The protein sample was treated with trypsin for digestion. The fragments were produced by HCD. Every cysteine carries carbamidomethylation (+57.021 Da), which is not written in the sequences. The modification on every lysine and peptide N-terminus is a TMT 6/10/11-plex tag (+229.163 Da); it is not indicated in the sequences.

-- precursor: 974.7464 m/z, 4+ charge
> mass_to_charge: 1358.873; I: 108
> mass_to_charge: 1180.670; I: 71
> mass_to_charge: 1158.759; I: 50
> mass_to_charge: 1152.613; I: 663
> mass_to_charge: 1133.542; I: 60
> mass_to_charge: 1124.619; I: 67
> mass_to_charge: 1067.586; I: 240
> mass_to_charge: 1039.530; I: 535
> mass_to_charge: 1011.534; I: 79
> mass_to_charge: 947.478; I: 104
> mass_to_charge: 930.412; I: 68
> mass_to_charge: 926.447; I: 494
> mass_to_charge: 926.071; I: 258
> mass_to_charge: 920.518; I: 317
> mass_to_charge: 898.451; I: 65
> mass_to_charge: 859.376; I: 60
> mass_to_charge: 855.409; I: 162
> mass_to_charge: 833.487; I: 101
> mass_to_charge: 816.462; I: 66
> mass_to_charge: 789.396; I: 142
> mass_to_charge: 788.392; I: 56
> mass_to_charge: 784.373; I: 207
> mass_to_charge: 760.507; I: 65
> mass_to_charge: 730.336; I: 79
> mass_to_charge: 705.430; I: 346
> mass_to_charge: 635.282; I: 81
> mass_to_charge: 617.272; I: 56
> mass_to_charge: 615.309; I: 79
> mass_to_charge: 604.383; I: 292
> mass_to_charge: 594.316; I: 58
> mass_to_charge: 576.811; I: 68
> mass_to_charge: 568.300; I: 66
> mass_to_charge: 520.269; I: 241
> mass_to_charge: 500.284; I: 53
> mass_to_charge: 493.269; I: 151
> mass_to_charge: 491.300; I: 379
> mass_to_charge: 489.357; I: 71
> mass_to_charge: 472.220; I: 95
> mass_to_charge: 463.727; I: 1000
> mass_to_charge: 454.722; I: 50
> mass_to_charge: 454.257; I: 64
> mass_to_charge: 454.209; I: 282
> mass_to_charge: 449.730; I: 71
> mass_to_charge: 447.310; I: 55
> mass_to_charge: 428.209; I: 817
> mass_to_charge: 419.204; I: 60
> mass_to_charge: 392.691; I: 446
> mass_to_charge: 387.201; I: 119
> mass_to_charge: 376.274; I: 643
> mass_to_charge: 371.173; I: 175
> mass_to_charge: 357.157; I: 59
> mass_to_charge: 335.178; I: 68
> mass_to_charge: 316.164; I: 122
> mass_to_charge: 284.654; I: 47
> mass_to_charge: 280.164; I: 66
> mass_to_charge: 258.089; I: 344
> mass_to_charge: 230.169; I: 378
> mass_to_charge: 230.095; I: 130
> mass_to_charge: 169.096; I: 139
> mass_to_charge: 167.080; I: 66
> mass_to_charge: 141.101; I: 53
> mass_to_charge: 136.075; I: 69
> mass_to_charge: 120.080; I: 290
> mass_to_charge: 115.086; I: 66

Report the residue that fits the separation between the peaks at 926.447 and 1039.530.
Gap: 113.083 | Match: leucine or isoleucine (L/I) | Residue mass: 113.084

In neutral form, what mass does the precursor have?
3894.956 Da. Working: subtract the proton mass 1.00728 from the m/z, then multiply by 4.

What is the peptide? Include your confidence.
SHNTDAALLPCITYPAFALDDEALFSQTLDK
Conf.: very high, 99%

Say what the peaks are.
F immonium (120.080), Y immonium (136.075), int. PA-28 (141.101), int. PA (169.096), int. PC-28 (230.095), tag ion (230.169), int. PC (258.089), b3^2+ (284.654), int. PAF (316.164), b4^2+ (335.178), int. LPC (371.173), y1 (376.274), int. PAFA (387.201), b5^2+ (392.691), b6-18^2+ (419.204), b6^2+ (428.209), b2 (454.257), b7-18^2+ (454.722), b7^2+ (463.727), int. PCIT (472.220), y2 (491.300), int. PAFAL (500.284), b8^2+ (520.269), b3 (568.300), b9^2+ (576.811), y3 (604.383), int. PAFALD (615.309), int. PCITY (635.282), y4 (705.430), b5 (784.373), y5-17 (816.462), y5 (833.487), b6 (855.409), a7 (898.451), y6 (920.518), b7 (926.447), a8 (1011.534), b8 (1039.530), y7 (1067.586), a9 (1124.619), b9 (1152.613), y8 (1180.670)

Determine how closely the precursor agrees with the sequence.
Calc. m/z 974.7512, error -4.9 ppm.